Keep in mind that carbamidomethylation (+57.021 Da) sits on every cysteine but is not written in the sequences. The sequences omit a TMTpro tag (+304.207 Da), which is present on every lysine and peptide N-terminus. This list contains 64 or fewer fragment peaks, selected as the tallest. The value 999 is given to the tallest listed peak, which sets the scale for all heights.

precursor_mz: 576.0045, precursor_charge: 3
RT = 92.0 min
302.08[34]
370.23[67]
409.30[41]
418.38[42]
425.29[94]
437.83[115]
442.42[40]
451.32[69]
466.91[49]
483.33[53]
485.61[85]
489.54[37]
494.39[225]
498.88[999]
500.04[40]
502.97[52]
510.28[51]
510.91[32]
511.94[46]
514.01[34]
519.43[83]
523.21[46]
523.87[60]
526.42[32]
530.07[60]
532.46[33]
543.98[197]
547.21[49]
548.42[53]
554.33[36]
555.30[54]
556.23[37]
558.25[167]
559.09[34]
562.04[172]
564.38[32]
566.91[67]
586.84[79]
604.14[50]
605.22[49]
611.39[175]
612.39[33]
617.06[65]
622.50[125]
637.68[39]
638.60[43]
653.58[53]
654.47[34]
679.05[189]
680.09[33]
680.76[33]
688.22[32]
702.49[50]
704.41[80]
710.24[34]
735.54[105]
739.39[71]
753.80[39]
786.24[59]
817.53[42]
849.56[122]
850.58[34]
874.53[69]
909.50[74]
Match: WNVLGLQGALLTH - 0.90
Modified residues: only the fixed ones; From protein: Double-stranded RNA-specific adenosine deaminase (ADAR, P55265); Protein positions: 1043-1055; Protein's organism: Homo sapiens; Residues the ladder does not order: W1-V3, T12-H13
Fragment assignments: 483.33 -> y4 | 554.33 -> y5 | 611.39 -> y6 | 739.39 -> y7 | 909.50 -> y9 | 704.41 -> b3 | 817.53 -> b4 | 874.53 -> b5 | 437.83 -> b5^2 | 494.39 -> b6^2 | 558.25 -> b7^2 | 622.50 -> b9^2 | 679.05 -> b10^2 | 735.54 -> b11^2 | 612.39 -> y6 isotope

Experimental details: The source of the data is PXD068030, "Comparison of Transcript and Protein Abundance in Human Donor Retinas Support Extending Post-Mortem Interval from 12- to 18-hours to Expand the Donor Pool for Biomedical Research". Source species: Homo sapiens. Digest: trypsin. Fragmentation: CID; instrument: Orbitrap Eclipse. The fragment scans are low resolution (about ±0.5 m/z).